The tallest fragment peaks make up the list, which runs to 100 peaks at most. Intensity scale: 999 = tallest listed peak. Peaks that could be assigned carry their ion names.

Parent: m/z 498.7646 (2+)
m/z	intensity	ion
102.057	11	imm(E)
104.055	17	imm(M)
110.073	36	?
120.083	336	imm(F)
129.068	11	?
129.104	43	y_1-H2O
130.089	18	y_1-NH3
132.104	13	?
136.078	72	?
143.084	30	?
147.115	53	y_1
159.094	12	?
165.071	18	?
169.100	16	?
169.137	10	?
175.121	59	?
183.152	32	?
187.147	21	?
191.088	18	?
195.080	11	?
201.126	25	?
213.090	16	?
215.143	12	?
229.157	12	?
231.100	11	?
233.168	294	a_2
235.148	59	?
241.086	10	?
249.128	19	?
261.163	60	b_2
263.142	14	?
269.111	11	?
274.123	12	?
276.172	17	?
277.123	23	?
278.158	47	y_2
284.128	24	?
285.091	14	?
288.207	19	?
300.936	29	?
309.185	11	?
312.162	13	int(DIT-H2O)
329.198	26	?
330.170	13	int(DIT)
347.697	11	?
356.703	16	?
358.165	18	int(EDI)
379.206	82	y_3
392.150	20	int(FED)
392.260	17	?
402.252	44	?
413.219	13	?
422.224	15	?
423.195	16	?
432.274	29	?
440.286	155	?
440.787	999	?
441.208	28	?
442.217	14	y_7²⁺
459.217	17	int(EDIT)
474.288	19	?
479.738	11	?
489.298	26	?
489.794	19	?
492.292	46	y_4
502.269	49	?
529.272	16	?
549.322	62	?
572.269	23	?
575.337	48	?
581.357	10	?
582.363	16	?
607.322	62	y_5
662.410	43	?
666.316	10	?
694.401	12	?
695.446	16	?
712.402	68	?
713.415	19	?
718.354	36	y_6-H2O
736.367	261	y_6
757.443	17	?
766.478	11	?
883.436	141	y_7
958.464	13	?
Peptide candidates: {"LFEDITMK": "firm"}
Modified residues: none | Elemental formula: C45H73N9O14S | Precursor error: +14.9 ppm | Protein: ABC transporter ATP-binding protein (ykpA, A0A1D2KY73) | Protein positions: 17-24 | Taxon: Brochothrix thermosphacta | Observed mass: 995.515 Da

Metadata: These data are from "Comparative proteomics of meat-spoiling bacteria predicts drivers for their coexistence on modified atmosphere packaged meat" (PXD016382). Proteins were subjected to digestion with trypsin. Data were collected with HCD fragmentation on Q Exactive HF-X.